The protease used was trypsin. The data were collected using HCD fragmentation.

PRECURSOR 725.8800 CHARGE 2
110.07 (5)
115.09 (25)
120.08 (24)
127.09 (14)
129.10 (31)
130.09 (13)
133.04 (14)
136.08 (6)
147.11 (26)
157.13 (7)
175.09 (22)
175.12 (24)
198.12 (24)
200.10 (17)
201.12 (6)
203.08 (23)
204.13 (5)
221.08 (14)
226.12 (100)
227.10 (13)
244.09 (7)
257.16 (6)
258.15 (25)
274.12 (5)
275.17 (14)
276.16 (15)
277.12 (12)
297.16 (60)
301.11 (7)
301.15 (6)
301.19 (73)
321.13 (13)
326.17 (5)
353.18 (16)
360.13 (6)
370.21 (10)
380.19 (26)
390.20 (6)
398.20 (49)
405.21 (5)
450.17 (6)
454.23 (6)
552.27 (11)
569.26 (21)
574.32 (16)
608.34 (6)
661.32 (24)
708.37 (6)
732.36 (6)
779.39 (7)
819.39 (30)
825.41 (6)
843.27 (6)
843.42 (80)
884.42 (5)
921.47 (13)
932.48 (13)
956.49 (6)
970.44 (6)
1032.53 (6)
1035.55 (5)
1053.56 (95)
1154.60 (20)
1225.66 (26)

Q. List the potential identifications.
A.
#1 PQATPLPGDALDQK (0.99)

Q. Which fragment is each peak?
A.
226.12  b2
1053.56  y10
843.42  y8
297.16  b3
398.20  b4
129.10  y1-H2O
380.19  b4-H2O
147.11  y1
258.15  y2-NH3
198.12  a2
569.26  int PGDALD
200.10  int QA
574.32  y5
275.17  y2
130.09  y1-NH3
244.09  int DQ
301.15  int QAT
825.41  y8-H2O
608.34  b6
257.16  y2-H2O
454.23  int PGDAL
390.20  y3
1035.55  y10-H2O

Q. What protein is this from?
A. Ras-responsive element-binding protein 1 (RREB1, Q92766), residues 348 to 361.

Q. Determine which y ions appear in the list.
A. y1, y2, y3, y5, y8 and y10.

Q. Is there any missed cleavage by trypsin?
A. Missed cleavages: none.

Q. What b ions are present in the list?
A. b2, b3, b4 and b6.